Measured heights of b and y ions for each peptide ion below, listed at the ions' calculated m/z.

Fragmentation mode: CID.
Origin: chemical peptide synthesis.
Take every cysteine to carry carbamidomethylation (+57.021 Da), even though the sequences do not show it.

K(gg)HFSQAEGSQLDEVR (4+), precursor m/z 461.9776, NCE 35
175.119 = 3 (y1)
259.632 = 7 (y4²⁺)
274.187 = 9 (y2)
307.656 = 2 (b4²⁺)
314.819 = 2 (b7³⁺)
316.174 = 16 (y5²⁺)
333.826 = 2 (b8³⁺)
362.837 = 11 (b9³⁺)
371.685 = 6 (b5²⁺)
380.204 = 9 (b2)
403.230 = 23 (y3)
405.523 = 23 (b10³⁺)
407.204 = 4 (b6²⁺)
423.719 = 4 (y7²⁺)
443.218 = 66 (b11³⁺)
452.230 = 1 (y8²⁺)
471.725 = 13 (b7²⁺)
481.560 = 15 (b12³⁺)
500.236 = 16 (b8²⁺)
518.257 = 90 (y4)
524.574 = 4 (b13³⁺)
534.922 = 18 (y14³⁺)
543.752 = 33 (b9²⁺)
552.270 = 15 (y10²⁺)
557.597 = 3 (b14³⁺)
607.781 = 100 (b10²⁺)
614.305 = 2 (b4)
616.299 = 1 (y11²⁺)
631.341 = 43 (y5)
664.323 = 13 (b11²⁺)
721.837 = 4 (b12²⁺)
742.363 = 2 (b5)
759.400 = 3 (y6)
786.358 = 4 (b13²⁺)
903.453 = 1 (y8)

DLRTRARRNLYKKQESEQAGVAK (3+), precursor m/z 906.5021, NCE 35
374.240 = 12 (y4)
385.219 = 25 (b3)
445.277 = 12 (y5)
570.329 = 25 (b9²⁺)
573.336 = 38 (y6)
772.450 = 25 (b12²⁺)
789.410 = 100 (y8)
789.928 = 75 (y14²⁺)
836.497 = 12 (b13²⁺)
846.949 = 75 (y15²⁺)
869.506 = 50 (b7)
925.000 = 38 (y16²⁺)
965.048 = 50 (b15²⁺)
1038.569 = 38 (y18²⁺)
1046.511 = 38 (y10)
1073.085 = 38 (b17²⁺)
1116.620 = 25 (y19²⁺)
1137.115 = 12 (b18²⁺)
1167.143 = 38 (y20²⁺)
1172.633 = 12 (b19²⁺)
1174.606 = 25 (y11)
1578.849 = 25 (y14)

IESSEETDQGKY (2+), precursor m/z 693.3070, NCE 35
243.134 = 19 (b2)
310.176 = 5 (y2)
330.166 = 7 (b3)
367.198 = 16 (y3)
417.198 = 2 (b4)
495.256 = 21 (y4)
528.728 = 9 (y9²⁺)
546.241 = 12 (b5)
572.244 = 14 (y10²⁺)
602.770 = 42 (b11²⁺)
610.283 = 20 (y5)
636.765 = 7 (y11²⁺)
675.283 = 54 (b6)
711.331 = 24 (y6)
776.331 = 10 (b7)
840.373 = 31 (y7)
891.358 = 23 (b8)
969.416 = 14 (y8)
1019.416 = 23 (b9)
1056.448 = 20 (y9)
1076.438 = 17 (b10)
1143.480 = 100 (y10)
1204.533 = 9 (b11)
1272.523 = 3 (y11)

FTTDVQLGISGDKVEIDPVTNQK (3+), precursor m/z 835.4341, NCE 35
249.123 = 2 (b2)
343.695 = 4 (y6²⁺)
389.214 = 3 (y3)
457.751 = 1 (y8²⁺)
465.198 = 4 (b4)
490.262 = 5 (y4)
522.272 = 2 (y9²⁺)
564.266 = 5 (b5)
571.806 = 1 (y10²⁺)
589.330 = 2 (y5)
635.854 = 4 (y11²⁺)
686.383 = 43 (y6)
692.325 = 4 (b6)
693.367 = 4 (y12²⁺)
721.878 = 10 (y13²⁺)
731.383 = 8 (b14²⁺)
765.394 = 31 (y14²⁺)
795.904 = 16 (b15²⁺)
801.410 = 23 (y7)
805.409 = 11 (b7)
821.936 = 9 (y15²⁺)
850.447 = 39 (y16²⁺)
852.446 = 5 (b16²⁺)
862.430 = 2 (b8)
906.989 = 27 (y17²⁺)
909.960 = 22 (b17²⁺)
914.494 = 17 (y8)
958.486 = 4 (b18²⁺)
971.018 = 40 (y18²⁺)
975.515 = 8 (b9)
1008.020 = 2 (b19²⁺)
1020.552 = 19 (y19²⁺)
1043.537 = 18 (y9)
1058.544 = 3 (b20²⁺)
1062.547 = 3 (b10)
1078.066 = 19 (y20²⁺)
1115.566 = 2 (b21²⁺)
1119.568 = 6 (b11)
1128.589 = 100 (y21²⁺)
1142.605 = 3 (y10)
1179.595 = 7 (b22²⁺)
1234.595 = 2 (b12)
1362.690 = 2 (b13)
1461.758 = 2 (b14)

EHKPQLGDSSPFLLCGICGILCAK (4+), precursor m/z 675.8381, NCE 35
218.150 = 5 (y2)
245.138 = 1 (b6³⁺)
246.136 = 2 (y4²⁺)
302.487 = 2 (b8³⁺)
310.661 = 1 (b5²⁺)
331.189 = 5 (y6²⁺)
360.509 = 2 (b10³⁺)
367.203 = 2 (b6²⁺)
378.181 = 50 (y3)
392.860 = 2 (b11³⁺)
395.714 = 4 (b7²⁺)
411.204 = 17 (y7²⁺)
441.882 = 4 (b12³⁺)
453.227 = 5 (b8²⁺)
467.746 = 6 (y8²⁺)
479.577 = 9 (b13³⁺)
491.265 = 53 (y4)
492.257 = 13 (b4)
496.257 = 8 (y9²⁺)
496.743 = 3 (b9²⁺)
517.272 = 33 (b14³⁺)
540.259 = 10 (b10²⁺)
570.615 = 22 (b15³⁺)
576.272 = 32 (y10²⁺)
588.786 = 7 (b11²⁺)
589.623 = 19 (b16³⁺)
604.349 = 18 (y5)
620.315 = 5 (b5)
627.317 = 27 (b17³⁺)
632.814 = 20 (y11²⁺)
661.370 = 66 (y6)
662.320 = 59 (b12²⁺)
699.668 = 19 (b19³⁺)
718.862 = 62 (b13²⁺)
733.399 = 3 (b6)
737.363 = 94 (b20³⁺)
762.890 = 11 (y13²⁺)
775.404 = 100 (b14²⁺)
790.421 = 10 (b7)
811.417 = 7 (y14²⁺)
812.081 = 7 (y22³⁺)
821.401 = 66 (y7)
828.401 = 77 (b22³⁺)
852.080 = 31 (b23³⁺)
854.933 = 8 (y15²⁺)
855.419 = 24 (b15²⁺)
857.768 = 5 (y23³⁺)
883.930 = 84 (b16²⁺)
898.449 = 6 (y16²⁺)
905.448 = 9 (b8)
934.485 = 8 (y8)
940.472 = 45 (b17²⁺)
955.962 = 4 (y17²⁺)
991.506 = 23 (y9)
992.480 = 14 (b9)
1020.487 = 8 (b18²⁺)
1041.015 = 5 (y19²⁺)
1048.998 = 28 (b19²⁺)
1105.044 = 1 (y20²⁺)
1105.540 = 28 (b20²⁺)
1151.537 = 13 (y10)
1153.571 = 8 (y21²⁺)
1162.082 = 4 (b21²⁺)
1176.564 = 1 (b11)
1264.621 = 1 (y11)

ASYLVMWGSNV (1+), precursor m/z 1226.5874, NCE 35
376.183 = 2 (y4)
435.224 = 2 (b4)
534.292 = 7 (b5)
562.262 = 43 (y5)
665.333 = 26 (b6)
693.302 = 85 (y6)
792.371 = 10 (y7)
851.412 = 100 (b7)
905.455 = 13 (y8)
908.433 = 49 (b8)
995.466 = 43 (b9)
1068.518 = 8 (y9)
1109.508 = 49 (b10)
1155.550 = 3 (y10)

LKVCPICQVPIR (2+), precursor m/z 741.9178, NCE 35
242.186 = 7 (b2)
288.203 = 2 (y2)
341.255 = 11 (b3)
356.215 = 2 (b6²⁺)
385.256 = 20 (y3)
386.710 = 4 (y6²⁺)
436.230 = 3 (b7²⁺)
484.324 = 14 (y4)
491.779 = 12 (y8²⁺)
500.259 = 1 (b8²⁺)
501.285 = 14 (b4)
549.794 = 2 (b9²⁺)
571.794 = 21 (y9²⁺)
598.338 = 4 (b5)
612.383 = 11 (y5)
621.328 = 4 (y10²⁺)
654.862 = 1 (b11²⁺)
685.376 = 27 (y11²⁺)
711.422 = 11 (b6)
772.413 = 14 (y6)
871.453 = 2 (b7)
885.497 = 4 (y7)
982.550 = 100 (y8)
999.511 = 2 (b8)
1098.580 = 17 (b9)
1142.581 = 64 (y9)
1195.633 = 1 (b10)
1241.649 = 43 (y10)
1308.717 = 6 (b11)

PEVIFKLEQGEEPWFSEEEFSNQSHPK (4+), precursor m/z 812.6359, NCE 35
244.166 = 2 (y2)
298.661 = 1 (y5²⁺)
315.491 = 2 (y8³⁺)
326.171 = 7 (b3)
381.224 = 2 (y3)
399.199 = 2 (y7²⁺)
439.255 = 4 (b4)
444.534 = 2 (y11³⁺)
468.257 = 3 (y4)
472.733 = 2 (y8²⁺)
473.544 = 2 (y12³⁺)
522.567 = 2 (y13³⁺)
537.254 = 4 (y9²⁺)
542.805 = 2 (b9²⁺)
571.316 = 2 (b10²⁺)
584.594 = 2 (y14³⁺)
586.324 = 5 (b5)
596.315 = 3 (y5)
601.775 = 4 (y10²⁺)
616.944 = 9 (y15³⁺)
635.838 = 3 (b11²⁺)
659.959 = 3 (y16³⁺)
666.297 = 4 (y11²⁺)
700.359 = 11 (b12²⁺)
702.973 = 3 (y17³⁺)
709.813 = 5 (y12²⁺)
710.358 = 9 (y6)
714.419 = 8 (b6)
721.980 = 5 (y18³⁺)
748.885 = 14 (b13²⁺)
764.666 = 6 (y19³⁺)
783.347 = 13 (y13²⁺)
797.390 = 23 (y7)
827.503 = 2 (b7)
841.925 = 5 (b14²⁺)
845.375 = 2 (y21³⁺)
876.387 = 6 (y14²⁺)
888.073 = 7 (y22³⁺)
915.459 = 9 (b15²⁺)
924.913 = 37 (y15²⁺)
937.096 = 20 (y23³⁺)
944.458 = 12 (y8)
956.545 = 8 (b8)
958.975 = 5 (b16²⁺)
974.791 = 45 (y24³⁺)
989.434 = 10 (y16²⁺)
1002.126 = 12 (b25³⁺)
1007.814 = 100 (y25³⁺)
1023.496 = 6 (b17²⁺)
1034.477 = 3 (b26³⁺)
1050.828 = 27 (y26³⁺)
1053.956 = 6 (y17²⁺)
1073.501 = 7 (y9)
1082.466 = 16 (y18²⁺)
1084.604 = 5 (b9)
1088.018 = 5 (b18²⁺)
1141.625 = 3 (b10)
1146.496 = 6 (y19²⁺)
1152.539 = 5 (b19²⁺)
1202.544 = 6 (y10)
1211.017 = 7 (y20²⁺)
1267.559 = 3 (y21²⁺)
1269.589 = 2 (b21²⁺)
1270.668 = 4 (b11)
1326.611 = 1 (b22²⁺)
1331.586 = 2 (y11)
1390.640 = 2 (b23²⁺)
1399.710 = 5 (b12)
1418.618 = 3 (y12)

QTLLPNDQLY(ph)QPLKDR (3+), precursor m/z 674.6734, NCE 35
620.808 = 1 (y9²⁺)
628.378 = 2 (y5)
735.343 = 4 (y11²⁺)
783.869 = 100 (y12²⁺)
840.411 = 20 (y13²⁺)
896.953 = 13 (y14²⁺)

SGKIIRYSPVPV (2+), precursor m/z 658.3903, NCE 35
215.139 = 26 (y2)
273.156 = 2 (b3)
314.207 = 2 (y3)
328.216 = 2 (b6²⁺)
386.240 = 4 (b4)
409.748 = 2 (b7²⁺)
411.260 = 4 (y4)
453.264 = 1 (b8²⁺)
465.774 = 2 (y8²⁺)
498.292 = 3 (y5)
499.324 = 4 (b5)
501.790 = 4 (b9²⁺)
551.324 = 33 (b10²⁺)
586.364 = 8 (y10²⁺)
599.851 = 37 (b11²⁺)
614.874 = 4 (y11²⁺)
817.457 = 6 (y7)
818.488 = 5 (b7)
905.520 = 9 (b8)
930.541 = 9 (y8)
1043.625 = 6 (y9)
1101.641 = 100 (b10)

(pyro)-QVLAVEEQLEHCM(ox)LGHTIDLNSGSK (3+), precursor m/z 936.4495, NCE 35
291.166 = 1 (y3)
324.192 = 30 (b3)
378.198 = 5 (y4)
395.229 = 40 (b4)
467.746 = 2 (y9²⁺)
492.241 = 7 (y5)
494.297 = 17 (b5)
536.275 = 7 (y10²⁺)
564.786 = 4 (y11²⁺)
605.325 = 37 (y6)
621.328 = 2 (y12²⁺)
623.340 = 6 (b6)
694.846 = 3 (y13²⁺)
710.332 = 1 (b12²⁺)
720.352 = 19 (y7)
752.383 = 4 (b7)
774.861 = 8 (y14²⁺)
783.850 = 11 (b13²⁺)
833.436 = 21 (y8)
840.392 = 2 (b14²⁺)
843.390 = 27 (y15²⁺)
880.441 = 4 (b8)
907.912 = 20 (y16²⁺)
964.454 = 18 (y17²⁺)
987.956 = 11 (b17²⁺)
993.525 = 9 (b9)
1028.483 = 10 (y18²⁺)
1044.498 = 5 (b18²⁺)
1071.543 = 10 (y10)
1093.004 = 43 (y19²⁺)
1102.012 = 34 (b19²⁺)
1122.568 = 2 (b10)
1128.564 = 15 (y11)
1157.526 = 100 (y20²⁺)
1158.554 = 50 (b20²⁺)
1207.060 = 51 (y21²⁺)
1215.575 = 7 (b21²⁺)
1241.648 = 6 (y12)
1242.578 = 17 (y22²⁺)
1259.091 = 1 (b22²⁺)
1259.627 = 10 (b11)
1287.602 = 2 (b23²⁺)
1299.120 = 4 (y23²⁺)
1331.118 = 3 (b24²⁺)
1388.684 = 1 (y13)
1419.657 = 2 (b12)
1548.714 = 2 (y14)
1566.693 = 3 (b13)
1679.777 = 4 (b14)
1685.773 = 1 (y15)
1736.798 = 4 (b15)